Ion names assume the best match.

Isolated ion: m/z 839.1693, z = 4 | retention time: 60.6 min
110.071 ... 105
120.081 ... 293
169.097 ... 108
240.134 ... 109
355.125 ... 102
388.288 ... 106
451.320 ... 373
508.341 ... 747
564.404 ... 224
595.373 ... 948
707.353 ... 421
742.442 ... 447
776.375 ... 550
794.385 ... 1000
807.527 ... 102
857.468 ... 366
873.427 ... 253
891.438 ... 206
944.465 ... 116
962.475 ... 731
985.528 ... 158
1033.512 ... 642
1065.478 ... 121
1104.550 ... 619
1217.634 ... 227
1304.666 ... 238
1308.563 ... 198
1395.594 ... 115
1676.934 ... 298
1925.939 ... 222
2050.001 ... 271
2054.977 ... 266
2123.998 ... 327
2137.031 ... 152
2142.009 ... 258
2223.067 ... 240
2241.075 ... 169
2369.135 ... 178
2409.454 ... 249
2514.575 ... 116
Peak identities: 794.385 b(5), 595.373 y(3), 508.341 y(2), 962.475 b(7), 1033.512 b(8), 1104.550 b(9), 776.375 b(5)-H2O, 742.442 y(4), 707.353 b(4), 451.320 y(1), 857.468 y(5), 2123.998 b(18)-H2O, 120.081 imm. F, 2050.001 y(15), 2054.977 b(17), 2142.009 b(18), 873.427 b(6)-H2O, 2223.067 b(19)-H2O, 1304.666 b(11), 1217.634 b(10), 1925.939 b(16), 891.438 b(6), 2369.135 b(20), 2241.075 b(19), 985.528 y(6), 2137.031 y(16), 944.465 b(7)-H2O, 240.134 int(PAA), 169.097 int(PA), 110.071 imm. H
Likeliest peptide: [TMTpro]-TEGDSPAAALSPQMHQESVQQDFSGK[TMTpro] - confident
Modifications: a TMTpro tag on the N-terminus and a TMTpro tag on K26
Theoretical neutral mass: 3352.6491 Da
Error: -0.3 ppm
Matched intensity: 87%
Bond coverage: 18 of 25
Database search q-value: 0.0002
Neutral mass: 3352.648 Da
Order not fixed by the main ion series: T1-D4, P12-Q16

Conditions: The specimen is from Rattus norvegicus. Sample details: material: hippocampus; time: young adult (8 weeks old at start); tmt mix: ethanol gavage and water gavage rats; fraction: 16. Cleavage enzyme: trypsin. The peptides were measured on Q Exactive HF.